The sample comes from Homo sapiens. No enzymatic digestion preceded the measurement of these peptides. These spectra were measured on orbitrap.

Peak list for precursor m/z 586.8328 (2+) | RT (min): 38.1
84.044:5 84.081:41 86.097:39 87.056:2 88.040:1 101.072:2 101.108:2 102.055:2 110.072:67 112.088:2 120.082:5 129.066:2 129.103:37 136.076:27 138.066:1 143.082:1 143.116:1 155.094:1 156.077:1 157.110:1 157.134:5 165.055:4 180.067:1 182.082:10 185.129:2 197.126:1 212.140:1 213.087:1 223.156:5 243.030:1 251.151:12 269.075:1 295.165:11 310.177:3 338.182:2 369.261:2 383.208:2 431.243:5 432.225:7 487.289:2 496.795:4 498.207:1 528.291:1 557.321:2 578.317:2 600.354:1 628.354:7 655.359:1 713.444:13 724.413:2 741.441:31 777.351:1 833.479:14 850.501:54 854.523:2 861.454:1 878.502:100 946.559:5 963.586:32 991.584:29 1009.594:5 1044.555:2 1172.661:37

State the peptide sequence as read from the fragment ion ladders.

At charge 2+, a precursor m/z of 586.8328 gives a neutral mass of 1171.651 Da.

y ions read from the C-terminal end; the starting point is water plus a proton (19.018):
y1 182.082: +163.064 = Y
y2 295.165: +113.083 = L/I
y3 432.225: +137.060 = H
y? 1044.555: +612.330 = a gap of unknown composition
From the end of the y ladder to the whole peptide (MH+): 128.10 = K

In the b series, reading runs from the N-terminus and begins at a proton (1.007):
b? 557.321: +556.314 = a gap of unknown composition
b? 628.354: +71.033 = A
b? 741.441: +113.087 = L/I
b? 878.502: +137.061 = H
b? 991.584: +113.082 = L/I
Remaining mass between the last b ion and MH+ - H2O: 163.06 = Y

Across the two ladders, b 557.321 to the complement of y 1044.555: 428.21 = a gap of unknown composition

These singly charged ions give only part of the sequence: K[428.21 Da]ALHLY. Any L could be I.

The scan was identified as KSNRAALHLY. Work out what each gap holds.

Gap 428.21 -> SNRA (428.213)
Its calculated mass is 1171.646 Da, and the precursor gives 1171.651.

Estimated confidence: 99%
Peaks accounted for:
182.08  y1
295.17  y2
432.23  y3
1044.56  y9
557.32  b5
628.35  b6
741.44  b7
878.50  b8
991.58  b9
724.41  b7-NH3
431.24  b8-NH3 2+
487.29  b9-H2O 2+
101.11  a1
713.44  a7
850.50  a8
963.59  a9
578.32  p-NH3 2+
1172.66  p
143.08  internal-AA
157.13  internal-AL-CO
185.13  internal-AL
223.16  internal-LH-CO
251.15  internal-LH
84.08  Imm-K-NH3
86.10  Imm-L/I
87.06  Imm-N
110.07  Imm-H
112.09  Imm-R-NH3
136.08  Imm-Y